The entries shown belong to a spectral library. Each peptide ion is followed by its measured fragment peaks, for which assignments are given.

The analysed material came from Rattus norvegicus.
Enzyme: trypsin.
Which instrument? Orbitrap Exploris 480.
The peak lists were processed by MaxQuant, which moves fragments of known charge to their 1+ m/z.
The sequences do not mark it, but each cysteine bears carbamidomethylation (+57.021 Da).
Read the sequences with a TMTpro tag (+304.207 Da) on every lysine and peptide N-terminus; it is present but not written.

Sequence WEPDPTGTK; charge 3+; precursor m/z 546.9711
BEGIN PEAKS
136.075 (344)
136.715 (83)
137.985 (83)
171.113 (219)
178.053 (83)
181.388 (79)
183.113 (87)
184.087 (82)
199.857 (75)
210.025 (238)
213.086 (222)
218.791 (83)
227.081 (999)
227.693 (94)
230.170 (283)
252.354 (86)
261.699 (90)
267.867 (85)
305.214 (441) intact tag
321.209 (303)
323.225 (320)
329.694 (96)
346.900 (87)
382.123 (94)
388.288 (153)
418.298 (576)
434.256 (249)
451.319 (892) y1
476.278 (309)
491.291 (184) b1
519.318 (192)
522.355 (186)
552.372 (95) y2
609.387 (404) y3
620.335 (473) b2
634.356 (103)
646.414 (85)
657.106 (92)
710.434 (140) y4
720.418 (175)
762.387 (95)
774.471 (95)
817.470 (111)
822.748 (135)
832.413 (348) b4
985.904 (84)
1026.424 (91)
1493.438 (91)
END PEAKS
Estimated confidence: 0.99

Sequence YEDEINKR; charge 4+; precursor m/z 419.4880
BEGIN PEAKS
119.049 (60)
136.075 (959) imm. Y
173.117 (32)
175.119 (241) y1
178.053 (66)
181.061 (79)
193.122 (29)
209.151 (123)
209.653 (403)
210.025 (42)
211.659 (244)
217.081 (61) internal ED-CO
220.645 (159)
227.066 (38) internal ED-H2O
227.082 (235)
230.170 (70)
232.662 (66)
245.076 (65) internal ED
248.194 (67)
288.203 (411)
290.517 (29)
298.694 (43)
304.229 (56)
305.214 (923) intact tag
309.205 (32)
323.224 (53)
336.219 (27)
348.255 (42)
352.722 (67) y3-NH3++
365.283 (34)
388.287 (69)
410.715 (39)
422.309 (38)
440.282 (371) a1
451.320 (34)
468.277 (999) b1
530.808 (34) y6-H2O++
547.347 (27) internal NK
551.281 (280)
561.326 (37)
592.370 (75)
595.828 (98)
597.319 (105) b2
607.420 (123) y2
628.399 (59)
629.402 (92)
675.410 (48)
678.424 (32)
680.429 (40)
682.351 (164)
712.345 (106) b3
721.463 (491) y3
809.470 (50)
834.546 (371) y4
918.479 (44)
919.480 (115)
921.486 (32)
922.493 (106)
924.497 (190)
945.578 (125) y5-H2O
963.589 (415) y5
1029.503 (28)
1033.531 (26)
1078.616 (480) y6
END PEAKS
Estimated confidence: 0.99

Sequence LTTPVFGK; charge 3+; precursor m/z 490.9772
BEGIN PEAKS
120.080 (999) imm. F
122.038 (48)
123.308 (41)
144.125 (72)
151.133 (594)
156.150 (134)
159.091 (83)
167.988 (43)
169.133 (225) internal PV-CO
173.146 (782)
174.631 (75)
175.086 (91)
188.165 (41)
193.307 (42)
195.160 (424)
197.128 (114) internal PV
208.955 (41)
209.653 (44)
215.536 (45)
224.004 (43)
227.075 (297)
227.086 (87)
230.170 (82)
263.328 (40)
292.689 (45)
301.695 (43)
305.214 (281) intact tag
317.159 (53)
323.224 (52)
328.209 (79) y3++
336.238 (211)
390.302 (50) a1
410.286 (41)
418.298 (247) b1
451.319 (436) y1
482.295 (147)
501.334 (120) b2-H2O
508.341 (861) y2
519.345 (115) b2
546.354 (73)
548.317 (66)
576.368 (162)
602.383 (500) b3-H2O
620.393 (882) b3
629.461 (52)
649.362 (149)
655.408 (532) y3
673.486 (45)
705.424 (48)
713.699 (42)
716.508 (50)
717.510 (111)
724.429 (97)
759.526 (48)
761.538 (48)
805.564 (144)
816.514 (80) b5
948.138 (43)
1208.331 (47)
END PEAKS
Estimated confidence: 0.98